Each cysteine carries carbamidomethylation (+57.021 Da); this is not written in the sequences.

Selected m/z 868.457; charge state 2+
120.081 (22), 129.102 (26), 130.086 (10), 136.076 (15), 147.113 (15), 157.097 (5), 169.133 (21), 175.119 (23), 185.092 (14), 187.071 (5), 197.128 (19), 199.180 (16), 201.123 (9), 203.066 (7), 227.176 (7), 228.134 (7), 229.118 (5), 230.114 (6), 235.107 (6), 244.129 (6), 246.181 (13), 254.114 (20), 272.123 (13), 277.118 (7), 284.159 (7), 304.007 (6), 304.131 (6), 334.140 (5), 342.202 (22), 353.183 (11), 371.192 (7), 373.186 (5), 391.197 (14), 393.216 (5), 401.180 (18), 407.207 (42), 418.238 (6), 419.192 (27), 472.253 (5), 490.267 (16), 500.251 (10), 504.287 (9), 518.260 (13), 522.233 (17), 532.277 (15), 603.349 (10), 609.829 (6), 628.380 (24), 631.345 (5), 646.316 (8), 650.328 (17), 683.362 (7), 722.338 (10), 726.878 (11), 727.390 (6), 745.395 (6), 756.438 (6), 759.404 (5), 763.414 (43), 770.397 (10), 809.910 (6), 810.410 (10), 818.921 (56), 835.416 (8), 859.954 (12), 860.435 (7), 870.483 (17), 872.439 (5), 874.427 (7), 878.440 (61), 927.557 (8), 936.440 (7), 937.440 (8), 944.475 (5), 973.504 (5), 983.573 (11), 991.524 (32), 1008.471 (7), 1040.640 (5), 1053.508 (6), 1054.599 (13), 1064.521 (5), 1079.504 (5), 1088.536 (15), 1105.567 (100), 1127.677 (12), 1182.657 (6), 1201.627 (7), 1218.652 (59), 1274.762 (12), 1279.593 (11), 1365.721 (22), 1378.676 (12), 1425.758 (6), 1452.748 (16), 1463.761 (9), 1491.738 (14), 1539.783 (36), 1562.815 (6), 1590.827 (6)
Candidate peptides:
1. VPSSFINIDIKDTMR 99%
Mods: none; Formula: C76H126N20O24S; Calculated monoisotopic mass: 1734.8975 Da; Protein: Disulphide isomerase (HCBAA847_2339, A0AAI8QI83); Protein positions: 211-225; Neutral mass: 1734.899 Da
Interpreted peaks: immonium F = 120.08, PS-CO internal = 157.10, a2 = 169.13, y1 = 175.12, PS internal = 185.09, b2 = 197.13, ID-CO internal = 201.12, IN internal = 228.13, ID internal = 229.12, SF internal = 235.11, KD internal = 244.13, PSS-H2O internal = 254.11, PSS internal = 272.12, b3 = 284.16, IDI internal = 342.20, b4-H2O = 353.18, b4 = 371.19, y3 = 407.21, PSSF internal = 419.19, a5 = 490.27, b5-H2O = 500.25, b5 = 518.26, y4 = 522.23, PSSFI internal = 532.28, a6 = 603.35, y10(2+) = 609.83, b6 = 631.35, PSSFIN internal = 646.32, y5 = 650.33, y11(2+) = 683.36, y12(2+) = 726.88, b7 = 745.40, y6 = 763.41, y13(2+) = 770.40, y14-H2O(2+) = 809.91, y14-NH3(2+) = 810.41, y14(2+) = 818.92, y7-H2O = 860.44, y7 = 878.44, b9 = 973.50, y8 = 991.52, y9-NH3 = 1088.54, y9 = 1105.57, y10-NH3 = 1201.63, y10 = 1218.65, y11 = 1365.72, y12 = 1452.75, y13 = 1539.78
Likely interfering peptide: EGFEFSISRPEVIVK (2+, m/z 868.97): y1 = 147.11, b2 = 187.07, y2 = 246.18, b3 = 334.14, y8 = 927.56, y9 = 1040.64, y10 = 1127.68, b11 = 1279.59, b13 = 1491.74

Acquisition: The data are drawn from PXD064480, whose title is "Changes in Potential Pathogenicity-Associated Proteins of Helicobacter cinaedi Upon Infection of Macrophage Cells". Sample: Helicobacter cinaedi CCUG 18818 = ATCC BAA-847. The peptides result from digestion with trypsin. Which instrument? Q Exactive HF.